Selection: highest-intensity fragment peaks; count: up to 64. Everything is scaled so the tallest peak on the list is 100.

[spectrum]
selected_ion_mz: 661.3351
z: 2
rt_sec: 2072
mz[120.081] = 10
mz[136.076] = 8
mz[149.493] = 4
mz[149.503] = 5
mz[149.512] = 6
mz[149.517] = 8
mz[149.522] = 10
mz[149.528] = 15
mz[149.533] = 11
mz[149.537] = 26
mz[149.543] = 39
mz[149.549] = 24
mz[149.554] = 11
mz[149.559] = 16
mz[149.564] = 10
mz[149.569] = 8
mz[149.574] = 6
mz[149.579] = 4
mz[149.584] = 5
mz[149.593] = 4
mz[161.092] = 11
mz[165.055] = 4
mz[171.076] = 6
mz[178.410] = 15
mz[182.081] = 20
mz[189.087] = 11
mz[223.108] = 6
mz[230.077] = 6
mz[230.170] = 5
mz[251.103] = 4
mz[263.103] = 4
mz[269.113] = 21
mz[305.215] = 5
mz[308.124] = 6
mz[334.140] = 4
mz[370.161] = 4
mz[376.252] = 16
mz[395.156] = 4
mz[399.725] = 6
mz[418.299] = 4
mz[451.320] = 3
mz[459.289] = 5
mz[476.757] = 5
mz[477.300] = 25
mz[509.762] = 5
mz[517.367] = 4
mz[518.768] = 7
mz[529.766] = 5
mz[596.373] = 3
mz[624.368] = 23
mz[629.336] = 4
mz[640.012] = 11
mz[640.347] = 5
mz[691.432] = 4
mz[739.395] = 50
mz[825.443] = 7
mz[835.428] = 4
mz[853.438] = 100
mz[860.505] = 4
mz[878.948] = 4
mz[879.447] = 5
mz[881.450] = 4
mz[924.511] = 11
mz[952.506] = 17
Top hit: [+304.2071]-ATFDNVTSY
Chance of being right: 99%
Calculated monoisotopic mass: 1320.6522 Da
Precursor error: +2.6 ppm
Share of listed intensity explained: 53%
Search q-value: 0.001
From protein: tRNA (guanine-N(7)-)-methyltransferase non-catalytic subunit WDR4 (WDR4, P57081)
Order not shown by the fragments: none
Peak annotations: 120.081 imm F; 136.076 imm Y; 161.092 int TS-28; 171.076 int TS-18; 182.081 y1; 189.087 int TS; 230.077 int DN; 251.103 y2-18; 263.103 int FD; 269.113 y2; 305.215 intact tag; 370.161 y3; 376.252 b1; 459.289 b2-18; 477.300 b2; 596.373 a3; 624.368 b3; 739.395 b4; 825.443 a5; 835.428 b5-18; 853.438 b5; 924.511 a6; 952.506 b6

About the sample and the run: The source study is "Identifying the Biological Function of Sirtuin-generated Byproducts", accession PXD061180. The sample was prepared from Homo sapiens. Recorded for this sample: strain: HCT116; material: cell lysate; extract: soluble fraction after 48-58 °C heat gradient; multiplexed treatments: water control, O-acetyl-ADP-ribose, ADP-ribose, nicotinamide, NAD, AMP (1 mM each). The protease here was trypsin. Acquired on Orbitrap Fusion Lumos with HCD.